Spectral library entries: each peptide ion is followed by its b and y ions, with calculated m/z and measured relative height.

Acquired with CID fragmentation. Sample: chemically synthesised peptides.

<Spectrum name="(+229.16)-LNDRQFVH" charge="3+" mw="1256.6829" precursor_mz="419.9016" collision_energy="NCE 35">
<mass>551.814 502.280 156.077 343.690 572.324 402.214 364.716 428.746 255.145 343.254 401.204 457.297 458.225 530.272</mass>
<i>1000 380 250 140 90 80 30 30 20 20 20 20 20 20</i>
<ion>"b7^2" "b6^2" "y1" "y5^2" "b3" "y3" "b4^2" "b5^2" "y2" "b1" "y6^2" "b2" "y7^2" "y4"</ion>
</Spectrum>

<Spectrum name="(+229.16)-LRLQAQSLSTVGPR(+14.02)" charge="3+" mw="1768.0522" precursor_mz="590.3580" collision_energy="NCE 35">
<mass>630.357 742.443 570.359 664.398 513.817 743.441 830.473 470.301 613.875 543.325 713.933 343.209 442.277 790.970 958.532 406.271 612.439 370.753 250.181 1029.569 515.288 1026.626 306.723 499.355 811.535 189.135 286.187 740.498 939.594 315.682 1139.710 172.108 1226.742 1157.627 1270.711 372.224 479.769 635.859 1483.879 415.740 1327.790</mass>
<i>1000 950 850 790 680 640 600 580 400 370 350 320 260 180 170 140 130 120 90 90 80 80 70 70 70 60 60 60 60 50 50 40 40 30 30 20 20 20 20 10 10</i>
<ion>"y6" "b12^2" "b8^2" "b10^2" "b7^2" "y7" "y8" "b6^2" "b9^2" "y5" "b11^2" "y3" "y4" "b13^2" "y9" "b5^2" "b3" "b4^2" "b2^2" "y10" "y10^2" "b7" "b3^2" "b2" "b5" "y1" "y2" "b4" "b6" "y6^2" "b8" "y3^2" "b9" "y11" "y12" "y7^2" "y9^2" "y12^2" "b12" "y8^2" "b10"</ion>
</Spectrum>

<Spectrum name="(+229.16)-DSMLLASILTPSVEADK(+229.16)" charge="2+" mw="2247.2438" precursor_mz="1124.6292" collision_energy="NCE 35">
<mass>974.536 1188.667 1075.583 1173.675 860.475 1274.723 789.438 947.507 676.354 1388.783 1459.821 1060.591 1301.751 376.276 563.270 790.451 1572.905 562.340 691.382 1872.983 877.483 432.229 1686.919 345.197 491.303 1685.989 1371.776 1904.061 1458.807 1557.876</mass>
<i>1000 570 470 430 420 420 370 310 300 280 220 170 170 160 150 120 100 90 70 70 50 40 40 30 30 30 20 20 10 10</i>
<ion>"y7" "y9" "y8" "b9" "b6" "b10" "b5" "b7" "b4" "y11" "y12" "b8" "y10" "y1" "b3" "y5" "y13" "y3" "y4" "b16" "y6" "b2" "b14" "b1" "y2" "y14" "b11" "y16" "b12" "b13"</ion>
</Spectrum>

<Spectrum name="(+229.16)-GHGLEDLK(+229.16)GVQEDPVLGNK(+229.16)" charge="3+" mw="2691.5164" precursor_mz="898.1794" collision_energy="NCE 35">
<mass>918.996 856.545 838.426 928.056 732.932 861.483 547.340 660.424 1017.057 683.398 796.962 1073.599 654.887 971.572 723.399 985.570 376.276 1100.615 1159.131 1228.673 1384.763 424.251 481.272 594.356 871.514 951.510 967.523 1050.091 1102.110 1106.633 1135.144 1203.673 1836.986 490.319 759.493 1308.768</mass>
<i>1000 620 230 230 110 110 80 70 70 60 60 60 50 50 40 40 30 30 30 30 30 20 20 20 20 20 20 20 20 20 20 20 20 10 10 10</i>
<ion>"b13^2" "y6" "b6" "y13^2" "b10^2" "b12^2" "y3" "y4" "b15^2" "b9^2" "b11^2" "b16^2" "b8^2" "y7" "b5" "y14^2" "y1" "y8" "b18^2" "y9" "y11" "b2" "b3" "b4" "y12^2" "b7" "b14^2" "y15^2" "b17^2" "y16^2" "y17^2" "y18^2" "b13" "y2" "y5" "b8"</ion>
</Spectrum>

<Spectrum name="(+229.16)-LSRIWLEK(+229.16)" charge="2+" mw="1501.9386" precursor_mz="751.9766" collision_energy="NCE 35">
<mass>343.254 376.276 1127.677 586.387 564.342 917.566 804.482 505.318 618.402 998.635 580.853 699.471 885.551 1160.699</mass>
<i>1000 727 727 636 545 455 364 273 273 182 91 91 91 91</i>
<ion>"b1" "y1" "b7" "b3" "b7^2" "y5" "y4" "y2" "y3" "b6" "y7^2" "b4" "b5" "y7"</ion>
</Spectrum>

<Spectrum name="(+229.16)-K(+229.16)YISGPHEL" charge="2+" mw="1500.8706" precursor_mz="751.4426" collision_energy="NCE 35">
<mass>685.895 621.374 863.576 587.428 950.608 1007.629 504.318 552.278 639.310 398.203 495.256 915.457 475.807 1104.682 248.132 1241.741</mass>
<i>1000 690 240 180 180 180 170 160 150 60 60 60 50 20 10 10</i>
<ion>"b8^2" "b7^2" "b3" "b1" "b4" "b5" "b5^2" "y5" "y6" "y3" "y4" "y8" "b4^2" "b6" "y4^2" "b7"</ion>
</Spectrum>

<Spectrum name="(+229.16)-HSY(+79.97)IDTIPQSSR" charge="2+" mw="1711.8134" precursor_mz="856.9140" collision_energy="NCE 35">
<mass>574.294 788.426 925.402 1139.534 1346.599 810.375 367.229 687.378 903.453 1016.537 769.858 1026.449 454.261 349.183 697.291 1259.567 1538.709 477.242 726.342 1364.645 262.151 682.826</mass>
<i>1000 690 610 290 140 100 90 90 80 60 50 50 40 30 30 30 30 20 20 20 10 10</i>
<ion>"y5" "y7" "b5" "b7" "y11" "b4" "b1" "y6" "y8" "y9" "b11^2" "b6" "b2" "y3" "b3" "y10" "b11" "y4" "b10^2" "b9" "y2" "b9^2"</ion>
</Spectrum>

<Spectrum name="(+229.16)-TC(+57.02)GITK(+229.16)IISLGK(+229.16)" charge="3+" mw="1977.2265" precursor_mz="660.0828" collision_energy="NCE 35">
<mass>616.875 633.413 673.418 560.333 746.497 433.297 716.934 546.381 773.476 824.515 744.500 859.581 801.986 376.276 608.923 331.218 548.270 491.249 762.402 715.989 661.354 1232.744 1345.828</mass>
<i>1000 630 430 420 390 340 320 250 240 200 150 130 120 110 100 60 60 40 40 20 10 10 10</i>
<ion>"b7^2" "y4" "b8^2" "b6^2" "y5" "y2" "b9^2" "y3" "b10^2" "y11^2" "y10^2" "y6" "b11^2" "y1" "y7^2" "b1" "b3" "b2" "b5" "y9^2" "b4" "b7" "b8"</ion>
</Spectrum>

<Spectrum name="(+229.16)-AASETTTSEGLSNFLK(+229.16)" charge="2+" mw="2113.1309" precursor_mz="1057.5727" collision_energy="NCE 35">
<mass>1007.609 376.276 837.503 978.494 588.319 1107.537 1223.683 1277.642 1526.826 1324.731 891.462 1738.870 713.393 750.471 1136.651 1164.558 689.367 790.414 1425.779 950.587 489.360 636.428 372.244 459.276 1364.674 1625.786 1742.901 1813.938 1478.717 1655.869 828.438 301.207 612.345 763.917 871.954 907.473</mass>
<i>1000 500 391 370 348 326 326 283 283 261 239 239 217 217 217 217 196 196 196 174 152 152 130 130 130 109 109 109 87 87 65 43 43 43 43 43</i>
<ion>"y7" "y1" "y5" "b8" "b4" "b9" "y9" "b11" "y12" "y10" "b7" "b15" "y11^2" "y4" "y8" "b10" "b5" "b6" "y11" "y6" "y2" "y3" "b2" "b3" "b12" "b14" "y14" "y15" "b13" "y13" "y13^2" "b1" "y9^2" "y12^2" "y14^2" "y15^2"</ion>
</Spectrum>

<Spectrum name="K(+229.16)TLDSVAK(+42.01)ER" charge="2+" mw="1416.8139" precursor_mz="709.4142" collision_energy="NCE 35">
<mass>687.424 731.405 1243.710 944.561 644.373 873.524 959.516 1114.667 459.313 545.304 572.397 774.456 846.432 472.784 304.162 474.267 530.785 557.837 622.358 1060.563</mass>
<i>1000 580 130 90 60 60 50 50 40 40 40 40 40 30 20 20 20 20 20 20</i>
<ion>"b4" "y6" "b9" "b7" "y5" "b6" "y8" "b8" "b2" "y4" "b3" "b5" "y7" "b7^2" "y2" "y3" "y9^2" "b8^2" "b9^2" "y9"</ion>
</Spectrum>